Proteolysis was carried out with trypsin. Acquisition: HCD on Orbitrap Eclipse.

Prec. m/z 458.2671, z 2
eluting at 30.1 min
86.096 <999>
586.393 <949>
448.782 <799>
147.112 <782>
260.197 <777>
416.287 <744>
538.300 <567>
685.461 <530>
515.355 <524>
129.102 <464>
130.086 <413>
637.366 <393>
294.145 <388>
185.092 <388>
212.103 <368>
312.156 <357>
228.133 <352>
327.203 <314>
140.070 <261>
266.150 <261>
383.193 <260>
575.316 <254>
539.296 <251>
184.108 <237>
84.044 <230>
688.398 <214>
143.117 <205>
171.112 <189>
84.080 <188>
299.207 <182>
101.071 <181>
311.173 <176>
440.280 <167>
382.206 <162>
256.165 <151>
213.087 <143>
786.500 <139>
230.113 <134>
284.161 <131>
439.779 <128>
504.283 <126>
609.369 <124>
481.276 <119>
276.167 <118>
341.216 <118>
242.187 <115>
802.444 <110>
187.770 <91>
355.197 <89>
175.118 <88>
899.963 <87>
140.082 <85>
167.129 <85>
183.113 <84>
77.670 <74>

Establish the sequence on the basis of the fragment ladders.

From precursor m/z 458.2671 and charge 2+, the neutral mass comes to 914.520 Da.

y ions read from the C-terminal end; the starting point is water plus a proton (19.018):
y1 175.118: +156.100 = R
y2 276.167: +101.049 = T
y4 504.283: +228.116 = possibly D + L/I, or E + V (order not shown)
y5 575.316: +71.033 = A
y6 688.398: +113.082 = L/I
y7 802.444: +114.046 = N
The gap from the last y ion to the whole peptide (MH+) is 113.08, which corresponds to L/I

b series from the N-terminal end, starting value H+ (1.007):
b2 228.133: +227.126 = possibly A + R, or L/I + N, or Q + V (order not shown)
b3 341.216: +113.083 = L/I

These singly charged ions give only part of the sequence: LNLA[228.116 Da]TR. Leu and Ile weigh the same, so both are written L.

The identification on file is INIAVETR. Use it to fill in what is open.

Gap 228.116 -> VE (228.111)
Its calculated mass is 914.519 Da, and the precursor gives 914.520.

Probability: 99%
Annotated peaks:
86.096,imm L/I
228.133,b2
575.316,y5
84.044,imm E-H2O
688.398,y6
504.283,y4
276.167,y2
341.216,b3
802.444,y7
175.118,y1